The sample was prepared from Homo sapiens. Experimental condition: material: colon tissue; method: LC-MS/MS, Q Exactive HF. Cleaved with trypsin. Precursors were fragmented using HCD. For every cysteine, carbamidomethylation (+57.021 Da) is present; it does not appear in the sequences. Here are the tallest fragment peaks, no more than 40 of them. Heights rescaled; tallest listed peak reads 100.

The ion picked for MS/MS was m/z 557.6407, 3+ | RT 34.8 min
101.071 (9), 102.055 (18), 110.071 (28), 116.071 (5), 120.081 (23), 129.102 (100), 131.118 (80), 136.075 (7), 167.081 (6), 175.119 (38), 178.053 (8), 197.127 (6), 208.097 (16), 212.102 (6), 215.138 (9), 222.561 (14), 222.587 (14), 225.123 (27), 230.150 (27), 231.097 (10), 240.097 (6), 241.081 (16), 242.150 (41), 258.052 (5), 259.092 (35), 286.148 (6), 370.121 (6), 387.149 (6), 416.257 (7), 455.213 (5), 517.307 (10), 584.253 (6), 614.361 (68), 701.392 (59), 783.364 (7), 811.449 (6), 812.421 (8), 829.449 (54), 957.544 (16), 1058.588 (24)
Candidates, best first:
1. LQEEITKQSPTLQR (99%)
Modifications: none
Mass error: +0.2 ppm
Share of listed intensity explained: 59%
Cleavages seen: 9 of 13
Species: Homo sapiens
Assigned peaks:
101.071 Imm-Q
102.055 Imm-E
175.119 y(1)
197.127 int(IT-H2O)
215.138 int(IT)
225.123 b(2)-NH3
230.150 int(TK)
231.097 int(EE-CO)
241.081 int(EE-H2O)
242.150 b(2)
259.092 int(EE)
286.148 y(2)-NH3
387.149 int(QEE)
416.257 y(3)
517.307 y(4)
614.361 y(5)
701.392 y(6)
811.449 y(7)-H2O
812.421 y(7)-NH3
829.449 y(7)
957.544 y(8)
1058.588 y(9)